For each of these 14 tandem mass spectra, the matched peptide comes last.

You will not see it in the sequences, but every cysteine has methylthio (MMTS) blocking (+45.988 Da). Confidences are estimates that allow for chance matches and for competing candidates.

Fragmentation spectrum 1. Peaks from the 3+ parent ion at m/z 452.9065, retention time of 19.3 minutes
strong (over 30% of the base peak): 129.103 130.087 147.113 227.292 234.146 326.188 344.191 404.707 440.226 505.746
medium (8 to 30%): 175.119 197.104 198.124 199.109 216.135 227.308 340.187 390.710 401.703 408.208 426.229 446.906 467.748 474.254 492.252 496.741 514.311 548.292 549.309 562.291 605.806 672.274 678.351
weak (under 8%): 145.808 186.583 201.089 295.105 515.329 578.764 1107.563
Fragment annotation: 147.11 y1 +K, 234.15 y2 +S, 549.31 y5 +AML, 678.35 y6 +E, 408.21 y7 2+ +H, 340.19 b5 2+, 404.71 b6 2+ +E, 440.23 b7 2+ +A, 505.75 b8 2+ +M, 562.29 b9 2+ +L, 605.81 b10 2+ +S, 129.10 y1-H2O, 130.09 y1-NH3, 216.14 y2-H2O, 496.74 b8-H2O 2+, 446.91 parent-H2O 3+, 201.09 internal EA
Likeliest peptide: RKQEHEAMLSK - 99%
Calculated mass: 1355.6980 Da; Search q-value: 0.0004

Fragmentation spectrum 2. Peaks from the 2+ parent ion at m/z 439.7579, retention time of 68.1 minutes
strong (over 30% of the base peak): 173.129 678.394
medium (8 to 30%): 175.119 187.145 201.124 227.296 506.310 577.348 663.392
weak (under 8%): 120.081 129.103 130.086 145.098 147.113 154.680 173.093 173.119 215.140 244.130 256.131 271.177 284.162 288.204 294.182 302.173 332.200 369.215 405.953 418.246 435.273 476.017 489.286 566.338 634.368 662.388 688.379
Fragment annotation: 175.12 y1 +R, 288.20 y2 +L, 435.27 y3 +F, 506.31 y4 +A, 577.35 y5 +A, 678.39 y6 +T, 201.12 b2 +SI, 302.17 b3 +T, 271.18 y2-NH3, 418.25 y3-NH3, 489.29 y4-NH3, 284.16 b3-H2O, 173.13 a2, 145.10 internal TA-CO, 173.09 internal TA, 187.15 internal IT-CO, 215.14 internal IT, 244.13 internal TAA, 332.20 internal AFL, 120.08 immonium F
Likeliest peptide: SITAAFLR - 99%
Calculated mass: 877.5022 Da; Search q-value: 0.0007

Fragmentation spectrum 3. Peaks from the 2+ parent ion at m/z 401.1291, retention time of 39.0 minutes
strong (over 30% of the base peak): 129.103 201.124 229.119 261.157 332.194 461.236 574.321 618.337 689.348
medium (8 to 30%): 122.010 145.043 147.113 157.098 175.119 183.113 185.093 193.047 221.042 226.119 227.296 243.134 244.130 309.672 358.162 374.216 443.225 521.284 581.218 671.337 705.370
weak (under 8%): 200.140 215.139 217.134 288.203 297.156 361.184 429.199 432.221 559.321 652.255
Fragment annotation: 175.12 y1 +R, 361.18 y3 +AD, 432.22 y4 +A, 581.22 y5 +C, 652.26 y6 +A, 221.04 b2 +CA, 122.01 a1, 193.05 a2
Likeliest peptide: CACAADR - 90%
Calculated mass: 800.2438 Da; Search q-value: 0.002

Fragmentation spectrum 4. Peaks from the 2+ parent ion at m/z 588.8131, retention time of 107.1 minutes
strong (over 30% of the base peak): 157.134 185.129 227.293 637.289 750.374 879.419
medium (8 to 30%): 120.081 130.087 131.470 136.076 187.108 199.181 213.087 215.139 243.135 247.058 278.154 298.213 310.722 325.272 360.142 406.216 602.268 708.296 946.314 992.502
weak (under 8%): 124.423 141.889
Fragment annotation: 278.15 y2 +MK, 637.29 y5 +PCI, 750.37 y6 +L, 879.42 y7 +E, 992.50 y8 +I, 185.13 b2 +AL, 298.21 b3 +I, 130.09 y1-NH3, 157.13 a2, 215.14 internal IE-CO, 243.14 internal IE, 247.06 internal PC, 360.14 internal LPC
Likeliest peptide: ALIELPCIMK - 99%
Calculated mass: 1175.6116 Da; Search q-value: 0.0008

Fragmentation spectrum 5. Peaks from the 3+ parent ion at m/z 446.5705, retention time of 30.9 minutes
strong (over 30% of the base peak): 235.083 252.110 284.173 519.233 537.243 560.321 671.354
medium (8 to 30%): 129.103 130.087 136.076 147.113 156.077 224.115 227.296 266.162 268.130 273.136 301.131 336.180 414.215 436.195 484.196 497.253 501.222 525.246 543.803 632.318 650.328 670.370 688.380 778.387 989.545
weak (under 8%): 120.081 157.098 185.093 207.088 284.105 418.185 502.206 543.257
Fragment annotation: 147.11 y1 +K, 284.17 y2 +H, 560.32 y4 +IY, 688.38 y5 +Q, 989.55 y8 +STL, 543.80 y9 2+ +P, 252.11 b2 +NH, 436.20 b4 +PS, 537.24 b5 +T, 650.33 b6 +L, 778.39 b7 +Q, 129.10 y1-H2O, 130.09 y1-NH3, 266.16 y2-H2O, 671.35 y5-NH3, 336.18 y5-NH3 2+, 235.08 b2-NH3, 418.19 b4-H2O, 519.23 b5-H2O, 632.32 b6-H2O, 224.12 a2, 157.10 internal PS-CO, 185.09 internal PS, 273.14 internal YH-CO, 301.13 internal YH, 414.22 internal IYH, 136.08 immonium Y
Likeliest peptide: NHPSTLQIYHK - 98%
Calculated mass: 1336.6888 Da; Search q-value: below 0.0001

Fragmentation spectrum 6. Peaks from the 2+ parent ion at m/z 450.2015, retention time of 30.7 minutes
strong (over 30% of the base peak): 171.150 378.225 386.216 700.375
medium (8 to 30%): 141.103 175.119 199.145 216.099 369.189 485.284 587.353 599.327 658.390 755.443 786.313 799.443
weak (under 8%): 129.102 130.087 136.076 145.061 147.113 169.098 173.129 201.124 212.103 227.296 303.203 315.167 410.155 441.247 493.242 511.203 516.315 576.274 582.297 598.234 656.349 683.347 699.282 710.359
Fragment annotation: 147.11 y1 +K, 410.16 y3 +NC, 511.20 y4 +T, 598.23 y5 +S, 699.28 y6 +T, 786.31 y7 +S, 201.12 b2 +IS, 129.10 y1-H2O, 130.09 y1-NH3, 173.13 a2
Likeliest peptide: ISTSTNCK - 90%
Calculated mass: 898.3888 Da; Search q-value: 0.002

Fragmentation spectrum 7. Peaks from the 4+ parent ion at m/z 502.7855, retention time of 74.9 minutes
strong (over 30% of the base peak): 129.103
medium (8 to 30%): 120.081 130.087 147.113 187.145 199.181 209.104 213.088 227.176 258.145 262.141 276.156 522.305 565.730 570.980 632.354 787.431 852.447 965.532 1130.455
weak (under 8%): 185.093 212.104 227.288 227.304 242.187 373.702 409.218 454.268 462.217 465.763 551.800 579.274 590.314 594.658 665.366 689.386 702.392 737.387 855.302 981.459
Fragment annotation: 147.11 y1 +K, 262.14 y2 +D, 689.39 y6, 852.45 y7 +Y, 965.53 y8 +L, 551.80 y9 2+ +H, 787.43 y14 2+, 570.98 y15 3+ +H, 594.66 y16 3+ +A, 632.35 y17 3+ +L, 227.18 b2 +IL, 522.31 b10 2+, 129.10 y1-H2O, 130.09 y1-NH3, 199.18 a2, 409.22 internal HGIT
Likeliest peptide: ILAHGITSLHLYTLNVDK - 99%
Calculated mass: 2007.1153 Da; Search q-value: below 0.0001

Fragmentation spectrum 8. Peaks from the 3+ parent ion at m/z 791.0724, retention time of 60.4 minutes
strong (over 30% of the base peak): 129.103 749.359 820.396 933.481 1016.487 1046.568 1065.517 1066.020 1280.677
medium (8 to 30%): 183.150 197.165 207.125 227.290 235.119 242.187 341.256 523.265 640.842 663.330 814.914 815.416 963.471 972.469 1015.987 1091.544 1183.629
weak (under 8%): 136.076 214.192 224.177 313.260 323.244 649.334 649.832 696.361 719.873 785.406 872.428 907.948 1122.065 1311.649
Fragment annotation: 523.27 y4, 749.36 y6 +PE, 820.40 y7 +A, 933.48 y8 +I, 1046.57 y9 +L, 1183.63 y10 +H, 1280.68 y11 +P, 640.84 y11 2+, 814.91 y14 2+ +GYQ, 872.43 y15 2+ +D, 907.95 y16 2+ +A, 972.47 y17 2+ +E, 1015.99 y18 2+ +S, 1065.52 y19 2+ +V, 1122.07 y20 2+ +I, 242.19 b2 +KI, 341.26 b3 +V, 1091.54 b10, 663.33 b12 2+ +PH, 719.87 b13 2+ +L, 696.36 y12-NH3 2+, 224.18 b2-H2O, 323.24 b3-H2O, 214.19 a2, 313.26 a3, 785.41 parent-NH3 3+, 207.13 internal PH-CO, 235.12 internal PH, 136.08 immonium Y, 815.42 y14 2+ isotope, 1016.49 y18 2+ isotope, 1066.02 y19 2+ isotope
Likeliest peptide: KIVSEADGYQPHLIAPEQGYR - 99%
Calculated mass: 2370.1968 Da; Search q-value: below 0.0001

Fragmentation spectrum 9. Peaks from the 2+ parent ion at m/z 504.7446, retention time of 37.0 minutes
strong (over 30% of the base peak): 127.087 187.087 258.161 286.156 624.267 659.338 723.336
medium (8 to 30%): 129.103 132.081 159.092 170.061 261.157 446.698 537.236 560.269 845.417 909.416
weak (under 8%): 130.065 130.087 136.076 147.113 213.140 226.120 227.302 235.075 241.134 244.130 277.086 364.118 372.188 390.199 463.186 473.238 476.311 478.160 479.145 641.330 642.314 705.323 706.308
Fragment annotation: 147.11 y1 +K, 261.16 y2 +N, 390.20 y3 +E, 537.24 y4 +M[+15.9949], 624.27 y5 +S, 723.34 y6 +V, 909.42 y7 +W, 286.16 b2 +VW, 129.10 y1-H2O, 130.09 y1-NH3, 244.13 y2-NH3, 372.19 y3-H2O, 473.24 y4-CH4SO, 560.27 y5-CH4SO, 659.34 y6-CH4SO, 705.32 y6-H2O, 706.31 y6-NH3, 845.42 y7-CH4SO, 446.70 y7-NH3 2+, 258.16 a2, 235.08 internal SM[+15.9949], 277.09 internal M[+15.9949]E, 364.12 internal SM[+15.9949]E, 463.19 internal VSM[+15.9949]E, 478.16 internal SM[+15.9949]EN, 159.09 immonium W
Likeliest peptide: VWVSM[+15.9949]ENK - 99%
Calculated mass: 1007.4746 Da; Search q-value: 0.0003

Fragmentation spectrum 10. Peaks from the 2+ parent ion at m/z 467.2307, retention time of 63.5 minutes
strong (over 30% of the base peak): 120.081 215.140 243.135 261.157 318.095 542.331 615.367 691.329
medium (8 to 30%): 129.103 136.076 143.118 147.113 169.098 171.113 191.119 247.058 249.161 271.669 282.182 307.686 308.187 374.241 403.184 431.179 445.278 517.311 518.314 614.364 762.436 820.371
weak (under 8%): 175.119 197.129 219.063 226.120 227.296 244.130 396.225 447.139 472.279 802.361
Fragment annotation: 147.11 y1 +K, 261.16 y2 +N, 374.24 y3 +I, 445.28 y4 +A, 542.33 y5 +P, 271.67 y5 2+, 691.33 y6 +C, 820.37 y7 +E, 243.14 b2 +LE, 129.10 y1-H2O, 244.13 y2-NH3, 802.36 y7-H2O, 215.14 a2, 169.10 internal PA, 219.06 internal CP-CO, 247.06 internal CP, 282.18 internal PAI, 318.10 internal CPA, 396.23 internal PAIN, 431.18 internal CPAI, 447.14 internal ECPA
Likeliest peptide: LECPAINK - 99%
Calculated mass: 932.4460 Da; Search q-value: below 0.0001

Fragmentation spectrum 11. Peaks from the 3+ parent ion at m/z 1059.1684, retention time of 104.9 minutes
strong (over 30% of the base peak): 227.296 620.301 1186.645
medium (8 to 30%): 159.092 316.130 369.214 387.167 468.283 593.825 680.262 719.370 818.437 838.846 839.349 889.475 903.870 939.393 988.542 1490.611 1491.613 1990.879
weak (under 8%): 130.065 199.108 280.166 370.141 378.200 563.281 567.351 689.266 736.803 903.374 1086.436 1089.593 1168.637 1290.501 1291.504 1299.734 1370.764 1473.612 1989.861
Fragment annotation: 378.20 y4, 563.28 y6 +GQ, 620.30 y7 +G, 719.37 y8 +V, 818.44 y9 +V, 889.48 y10 +A, 988.54 y11 +V, 1089.59 y12 +T, 1186.65 y13 +P, 593.83 y13 2+, 1299.73 y14 +L, 1370.76 y15 +A, 1086.44 b11, 1290.50 b13 +GM[+15.9949], 689.27 b14 2+ +S, 1490.61 b15 +L, 838.85 b16 2+ +W, 903.37 b17 2+ +E, 1989.86 b19 +AL, 1168.64 y13-H2O, 939.39 b10-H2O, 680.26 b14-H2O 2+, 736.80 b15-H2O 2+, 199.11 internal PT, 316.13 internal WE, 369.21 internal PTVA, 387.17 internal WEA, 468.28 internal PTVAV, 567.35 internal PTVAVV, 159.09 immonium W, 839.35 b16 2+ isotope, 903.87 b17 2+ isotope, 1291.50 b13 isotope, 1491.61 b15 isotope, 1990.88 b19 isotope
Likeliest peptide: ACTVLGDHGGEGM[+15.9949]SLWEALPTVAVVGGQSSGK - 99%
Calculated mass: 3174.4784 Da; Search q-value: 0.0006

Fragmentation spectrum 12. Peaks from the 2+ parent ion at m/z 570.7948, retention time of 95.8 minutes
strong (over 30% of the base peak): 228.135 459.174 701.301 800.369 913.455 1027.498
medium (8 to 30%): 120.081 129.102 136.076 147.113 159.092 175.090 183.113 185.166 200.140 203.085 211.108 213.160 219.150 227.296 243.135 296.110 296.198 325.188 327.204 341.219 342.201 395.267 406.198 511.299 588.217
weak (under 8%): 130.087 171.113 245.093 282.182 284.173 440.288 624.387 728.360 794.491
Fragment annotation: 147.11 y1 +K, 296.11 y2 +C, 459.17 y3 +Y, 588.22 y4 +E, 701.30 y5 +L, 800.37 y6 +V, 913.46 y7 +L, 1027.50 y8 +N, 228.14 b2 +IN, 341.22 b3 +L, 440.29 b4 +V, 129.10 y1-H2O, 130.09 y1-NH3, 211.11 b2-NH3, 200.14 a2, 185.17 internal LV-CO, 213.16 internal LV, 243.14 internal LE, 327.20 internal NLV, 342.20 internal VLE, 406.20 internal LEY, 136.08 immonium Y
Likeliest peptide: INLVLEYCK - 99%
Calculated mass: 1139.5719 Da; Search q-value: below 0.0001

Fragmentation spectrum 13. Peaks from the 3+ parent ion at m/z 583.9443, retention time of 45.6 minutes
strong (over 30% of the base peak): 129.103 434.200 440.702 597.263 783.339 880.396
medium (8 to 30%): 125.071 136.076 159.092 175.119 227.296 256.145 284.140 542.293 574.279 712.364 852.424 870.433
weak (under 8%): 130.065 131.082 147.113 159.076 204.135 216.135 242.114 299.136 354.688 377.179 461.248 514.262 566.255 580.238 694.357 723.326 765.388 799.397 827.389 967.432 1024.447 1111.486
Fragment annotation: 175.12 y1 +R, 377.18 y3 +SD, 434.20 y4 +G, 597.26 y5 +Y, 299.14 y5 2+, 783.34 y6 +W, 880.40 y7 +P, 440.70 y7 2+, 967.43 y8 +S, 1024.45 y9 +G, 1111.49 y10 +S, 159.08 b2 +AS, 542.29 b6, 870.43 b10, 580.24 y5-NH3, 723.33 y14-H2O 2+, 354.69 b8-H2O 2+, 765.39 b9-H2O, 852.42 b10-H2O, 131.08 a2, 216.14 internal SK, 242.11 internal GPS, 256.15 internal PW-CO, 284.14 internal PW, 136.08 immonium Y, 159.09 immonium W
Likeliest peptide: ASKPTGPSGSPWYGSDR - 99%
Calculated mass: 1748.8118 Da; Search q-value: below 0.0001

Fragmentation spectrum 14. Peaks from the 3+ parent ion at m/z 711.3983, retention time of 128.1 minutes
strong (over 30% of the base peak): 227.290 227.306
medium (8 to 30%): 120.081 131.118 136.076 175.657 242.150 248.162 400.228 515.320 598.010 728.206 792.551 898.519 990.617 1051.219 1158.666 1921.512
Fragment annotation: 248.16 y2 +TK, 515.32 y5 +PVA, 400.23 y7 2+ +HF, 898.52 y8 +V, 1158.67 y10 +FL, 242.15 b2 +LQ, 120.08 immonium F, 136.08 immonium Y
Likeliest peptide: LQLDYLDLFLVHFPVATK - 90%
Calculated mass: 2131.1718 Da; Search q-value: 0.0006

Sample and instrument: Derived from Arabidopsis thaliana. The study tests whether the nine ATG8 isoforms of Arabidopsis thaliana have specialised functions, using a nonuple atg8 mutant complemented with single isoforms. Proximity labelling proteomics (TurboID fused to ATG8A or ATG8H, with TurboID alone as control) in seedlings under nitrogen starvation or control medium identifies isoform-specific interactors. Sample conditions: strain: Col-0; material: seedlings, 7-day-old; extract: streptavidin pull-down of biotinylated proteins, on-bead trypsin digest. Proteolysis: trypsin. MS2 spectra: HCD, acquired on Orbitrap Exploris 480.